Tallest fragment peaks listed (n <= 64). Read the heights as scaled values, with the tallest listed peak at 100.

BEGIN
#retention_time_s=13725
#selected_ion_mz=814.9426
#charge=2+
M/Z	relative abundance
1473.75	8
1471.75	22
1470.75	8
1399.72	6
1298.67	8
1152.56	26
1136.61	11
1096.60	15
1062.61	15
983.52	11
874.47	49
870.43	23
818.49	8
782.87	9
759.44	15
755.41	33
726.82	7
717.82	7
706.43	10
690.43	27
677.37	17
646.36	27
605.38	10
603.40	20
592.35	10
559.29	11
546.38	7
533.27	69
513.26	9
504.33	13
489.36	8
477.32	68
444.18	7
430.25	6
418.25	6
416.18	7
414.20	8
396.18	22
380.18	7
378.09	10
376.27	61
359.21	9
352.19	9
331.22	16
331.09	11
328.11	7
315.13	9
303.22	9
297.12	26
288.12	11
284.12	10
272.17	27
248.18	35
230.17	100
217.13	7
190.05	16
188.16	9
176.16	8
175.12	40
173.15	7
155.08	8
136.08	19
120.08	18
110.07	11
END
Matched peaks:
230.17: tag ion
533.27: b3
477.32: y2
376.27: y1
874.47: b6
755.41: y4
646.36: b4
1152.56: b8
870.43: y5
136.08: immonium Y
331.22: b1
759.44: b5
1096.60: y7
983.52: y6
592.35: y3
303.22: a1
1298.67: y9
418.25: b2
Possible identities:
#1 [+229.1629]-TSDLIDYDTK[+229.1629]: confident
Precursor mass error: -0.3 ppm | Backbone bonds with an ion: 9 of 9 | Source protein: Pyruvate kinase (CHLRE_05g234700v5, A0A2K3DST4) | Location: 1882-1891 | Observed mass: 1627.871 Da | Order taken from the database: none

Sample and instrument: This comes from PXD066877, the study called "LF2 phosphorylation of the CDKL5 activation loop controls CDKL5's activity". In terms of species, the sample is from Chlamydomonas reinhardtii. Sample details: method: TMT 6-plex, Q Exactive Plus. Enzymatic digestion was performed using trypsin. Fragmentation: HCD.